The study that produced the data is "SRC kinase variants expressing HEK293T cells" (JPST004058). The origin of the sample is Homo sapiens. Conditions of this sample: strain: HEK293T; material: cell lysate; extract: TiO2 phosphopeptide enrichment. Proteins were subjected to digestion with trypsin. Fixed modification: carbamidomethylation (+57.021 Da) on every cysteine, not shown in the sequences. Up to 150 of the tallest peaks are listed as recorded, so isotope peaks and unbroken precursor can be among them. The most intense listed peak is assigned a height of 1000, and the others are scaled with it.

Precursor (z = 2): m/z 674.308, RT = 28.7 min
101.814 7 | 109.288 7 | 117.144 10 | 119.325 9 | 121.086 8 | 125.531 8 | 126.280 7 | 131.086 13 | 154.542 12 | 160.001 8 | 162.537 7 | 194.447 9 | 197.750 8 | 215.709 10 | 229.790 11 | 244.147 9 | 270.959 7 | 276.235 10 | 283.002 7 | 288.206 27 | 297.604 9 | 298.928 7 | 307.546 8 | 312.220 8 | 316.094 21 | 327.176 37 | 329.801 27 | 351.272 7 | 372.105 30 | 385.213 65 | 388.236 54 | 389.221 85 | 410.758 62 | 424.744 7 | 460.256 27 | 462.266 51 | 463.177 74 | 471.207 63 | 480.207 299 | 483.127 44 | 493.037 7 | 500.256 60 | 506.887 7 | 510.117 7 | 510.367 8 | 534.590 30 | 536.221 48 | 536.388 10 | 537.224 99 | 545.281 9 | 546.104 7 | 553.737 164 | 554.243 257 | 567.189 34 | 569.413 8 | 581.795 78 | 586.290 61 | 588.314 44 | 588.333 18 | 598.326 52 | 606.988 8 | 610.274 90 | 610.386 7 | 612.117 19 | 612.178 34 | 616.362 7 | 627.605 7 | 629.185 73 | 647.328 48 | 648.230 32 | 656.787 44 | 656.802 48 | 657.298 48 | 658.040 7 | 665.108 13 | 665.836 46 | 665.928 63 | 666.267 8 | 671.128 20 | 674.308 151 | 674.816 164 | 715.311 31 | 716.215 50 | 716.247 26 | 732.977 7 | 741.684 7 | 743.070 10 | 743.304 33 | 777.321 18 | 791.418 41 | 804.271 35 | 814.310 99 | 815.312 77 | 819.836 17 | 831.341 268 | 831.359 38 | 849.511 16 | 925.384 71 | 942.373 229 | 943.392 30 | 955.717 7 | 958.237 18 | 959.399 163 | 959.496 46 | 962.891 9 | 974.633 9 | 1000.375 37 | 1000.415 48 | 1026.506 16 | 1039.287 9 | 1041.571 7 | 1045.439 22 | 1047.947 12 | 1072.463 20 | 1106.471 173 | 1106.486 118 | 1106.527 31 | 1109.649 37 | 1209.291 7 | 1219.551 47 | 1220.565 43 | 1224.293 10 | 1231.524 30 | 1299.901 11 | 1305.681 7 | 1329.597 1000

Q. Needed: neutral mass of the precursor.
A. Subtract 1.00728 from the m/z and multiply the result by 2: 1346.601 Da.

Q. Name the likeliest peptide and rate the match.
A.
1. QLFQY[+79.9663]QEGVR	99%

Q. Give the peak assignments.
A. y4+ (460.26), y5+ (588.31), y6+ (831.34), y7+ (959.40), y7++ (480.21), y8+ (1106.47), y8++ (553.74), y9+ (1219.55), y9++ (610.27), b3+ (389.22), y6-NH3+ (814.31), y7-NH3+ (942.37), y7-H2O++ (471.21), b4-NH3+ (500.26), b7-NH3+ (1000.38), precursor++ (674.31), y6-NH3+ M+1 (815.31), y9+ M+1 (1220.57)

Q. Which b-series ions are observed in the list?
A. b3.

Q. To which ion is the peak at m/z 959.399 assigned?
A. What appears at m/z 959.399 is y7+, namely the last 7 residues (QYQEGVR), charge 1+.

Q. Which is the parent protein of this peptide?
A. Pre-mRNA cleavage complex 2 protein Pcf11 (PCF11, O94913), residues 691 to 700.

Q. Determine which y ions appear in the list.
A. y4, y5, y6, y7, y8 and y9.